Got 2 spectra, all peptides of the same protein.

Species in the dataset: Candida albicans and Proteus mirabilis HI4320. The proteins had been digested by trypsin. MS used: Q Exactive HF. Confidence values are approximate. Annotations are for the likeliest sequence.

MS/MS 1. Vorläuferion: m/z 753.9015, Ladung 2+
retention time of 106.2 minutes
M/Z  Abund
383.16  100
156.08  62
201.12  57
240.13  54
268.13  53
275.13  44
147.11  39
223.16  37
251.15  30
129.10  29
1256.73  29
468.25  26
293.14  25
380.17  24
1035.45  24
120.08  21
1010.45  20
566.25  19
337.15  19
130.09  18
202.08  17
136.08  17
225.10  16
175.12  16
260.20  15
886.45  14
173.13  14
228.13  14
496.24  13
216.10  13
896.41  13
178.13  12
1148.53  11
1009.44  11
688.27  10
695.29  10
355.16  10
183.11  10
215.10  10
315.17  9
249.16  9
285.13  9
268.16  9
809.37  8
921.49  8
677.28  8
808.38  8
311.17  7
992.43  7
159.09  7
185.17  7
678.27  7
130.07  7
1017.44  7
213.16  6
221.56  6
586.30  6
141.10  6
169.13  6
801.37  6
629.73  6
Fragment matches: 147.11 -> y1; 260.20 -> y2; 921.49 -> y8; 201.12 -> b2; 586.30 -> b5; 1035.45 -> b9; 1148.53 -> b10; 129.10 -> y1-H2O; 130.09 -> y1-NH3; 183.11 -> b2-H2O; 1017.44 -> b9-H2O; 566.25 -> b10-NH3^2; 173.13 -> a2; 120.08 -> immonium F; 136.08 -> immonium Y
Ranking:
1. VTFHTNYGDIVIK (99%)

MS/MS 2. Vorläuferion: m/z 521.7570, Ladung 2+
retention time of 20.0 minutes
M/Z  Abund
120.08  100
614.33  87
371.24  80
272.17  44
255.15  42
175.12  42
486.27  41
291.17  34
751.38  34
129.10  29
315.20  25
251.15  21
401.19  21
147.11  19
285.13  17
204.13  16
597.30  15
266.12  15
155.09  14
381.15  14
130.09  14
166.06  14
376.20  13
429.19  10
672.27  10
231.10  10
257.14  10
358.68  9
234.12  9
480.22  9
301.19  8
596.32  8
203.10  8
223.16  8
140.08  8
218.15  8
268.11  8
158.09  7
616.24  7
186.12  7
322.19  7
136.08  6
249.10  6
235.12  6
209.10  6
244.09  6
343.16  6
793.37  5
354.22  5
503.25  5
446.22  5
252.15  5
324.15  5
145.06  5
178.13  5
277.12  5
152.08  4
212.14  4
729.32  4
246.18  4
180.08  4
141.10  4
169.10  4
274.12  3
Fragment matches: 175.12 -> y1; 272.17 -> y2; 371.24 -> y3; 486.27 -> y4; 614.33 -> y5; 751.38 -> y6; 376.20 -> y6^2; 145.06 -> b2; 429.19 -> b4; 672.27 -> b6; 158.09 -> y1-NH3; 255.15 -> y2-NH3; 354.22 -> y3-NH3; 596.32 -> y5-H2O; 597.30 -> y5-NH3; 274.12 -> b3-H2O; 401.19 -> a4; 244.09 -> int QD; 257.14 -> int FH-CO; 266.12 -> int HQ; 285.13 -> int FH; 343.16 -> int QDV; 381.15 -> int HQD; 480.22 -> int HQDV; 120.08 -> immonium F
Ranking:
1. SGFHQDVPR (99%)

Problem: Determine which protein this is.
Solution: Peptidyl-prolyl cis-trans isomerase (ppiB, B4F1M7, Proteus mirabilis).

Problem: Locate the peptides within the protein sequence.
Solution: VTFHTNYGDIVIK (2-14), SGFHQDVPR (144-152).

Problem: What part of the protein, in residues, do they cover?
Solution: Of 164 residues, they cover 22 (13%).